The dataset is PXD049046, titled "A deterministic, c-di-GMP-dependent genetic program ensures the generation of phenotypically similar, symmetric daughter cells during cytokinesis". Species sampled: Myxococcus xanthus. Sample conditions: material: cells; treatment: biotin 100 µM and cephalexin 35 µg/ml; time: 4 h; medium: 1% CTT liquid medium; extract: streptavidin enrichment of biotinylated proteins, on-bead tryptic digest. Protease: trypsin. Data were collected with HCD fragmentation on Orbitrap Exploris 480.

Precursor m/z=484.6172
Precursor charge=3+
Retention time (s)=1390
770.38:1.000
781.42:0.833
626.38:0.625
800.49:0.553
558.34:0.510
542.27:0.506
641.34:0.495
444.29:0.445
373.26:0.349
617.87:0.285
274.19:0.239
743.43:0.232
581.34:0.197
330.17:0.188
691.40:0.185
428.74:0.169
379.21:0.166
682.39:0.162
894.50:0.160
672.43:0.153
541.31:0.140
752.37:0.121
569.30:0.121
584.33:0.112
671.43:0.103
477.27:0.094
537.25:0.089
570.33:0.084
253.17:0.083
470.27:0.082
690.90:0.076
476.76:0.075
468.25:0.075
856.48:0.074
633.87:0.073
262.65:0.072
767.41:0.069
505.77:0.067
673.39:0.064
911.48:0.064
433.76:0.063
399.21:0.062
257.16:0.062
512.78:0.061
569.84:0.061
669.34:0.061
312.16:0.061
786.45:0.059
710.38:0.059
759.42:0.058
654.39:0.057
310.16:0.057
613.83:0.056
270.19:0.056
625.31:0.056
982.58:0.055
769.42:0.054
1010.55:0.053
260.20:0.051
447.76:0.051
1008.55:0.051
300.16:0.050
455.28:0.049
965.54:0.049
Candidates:
1. AELRPVDLNAVVR - near certain
Modified residues: none
Cleavages seen: 10 of 12
Residues the ladder does not order: P5-V6, V12-R13
Assignments:
mz,ion
274.19,y(2)
373.26,y(3)
444.29,y(4)
558.34,y(5)
671.43,y(6)
786.45,y(7)
982.58,y(9)
569.84,y(10)²⁺
626.38,y(11)²⁺
690.90,y(12)²⁺
470.27,b(4)
781.42,b(7)
894.50,b(8)
447.76,b(8)²⁺
1008.55,b(9)
257.16,y(2)-NH3
541.31,y(5)-NH3
654.39,y(6)-NH3
769.42,y(7)-NH3
965.54,y(9)-NH3
617.87,y(11)-NH3²⁺
682.39,y(12)-NH3²⁺
270.19,int(LR)
312.16,int(PVD)